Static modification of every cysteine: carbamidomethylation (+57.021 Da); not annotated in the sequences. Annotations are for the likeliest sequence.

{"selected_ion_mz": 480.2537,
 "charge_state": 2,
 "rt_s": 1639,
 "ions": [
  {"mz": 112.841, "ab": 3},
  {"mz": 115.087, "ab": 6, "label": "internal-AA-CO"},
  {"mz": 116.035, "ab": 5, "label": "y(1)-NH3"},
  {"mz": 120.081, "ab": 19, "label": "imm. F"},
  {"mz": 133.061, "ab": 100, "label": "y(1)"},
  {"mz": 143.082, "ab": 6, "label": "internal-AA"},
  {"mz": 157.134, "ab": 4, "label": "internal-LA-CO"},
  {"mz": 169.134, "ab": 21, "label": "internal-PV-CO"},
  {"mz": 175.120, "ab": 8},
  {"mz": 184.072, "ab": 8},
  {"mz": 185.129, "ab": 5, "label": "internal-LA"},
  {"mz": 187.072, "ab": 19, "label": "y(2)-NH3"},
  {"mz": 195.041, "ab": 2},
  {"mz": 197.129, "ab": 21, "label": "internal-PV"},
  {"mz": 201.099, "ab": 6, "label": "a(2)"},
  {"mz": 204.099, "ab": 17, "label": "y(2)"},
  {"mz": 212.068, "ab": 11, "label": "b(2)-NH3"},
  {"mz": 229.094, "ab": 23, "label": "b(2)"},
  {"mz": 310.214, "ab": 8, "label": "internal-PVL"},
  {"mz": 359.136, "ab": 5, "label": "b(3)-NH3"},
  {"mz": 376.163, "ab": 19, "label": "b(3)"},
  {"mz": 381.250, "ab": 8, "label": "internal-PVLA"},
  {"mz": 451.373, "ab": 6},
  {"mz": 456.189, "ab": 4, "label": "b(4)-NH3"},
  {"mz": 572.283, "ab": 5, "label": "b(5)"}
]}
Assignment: NNFPVLAAN [99%]
Precursor error: +5.8 ppm
Cleavages seen: 5 of 8
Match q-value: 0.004
Species: Homo sapiens
Measured neutral mass: 958.493 Da

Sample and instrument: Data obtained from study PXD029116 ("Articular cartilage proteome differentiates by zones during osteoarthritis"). Organism: Homo sapiens. The sample: material: articular cartilage; extract: deep zone. Proteins were digested with trypsin. Source instrument: Q Exactive.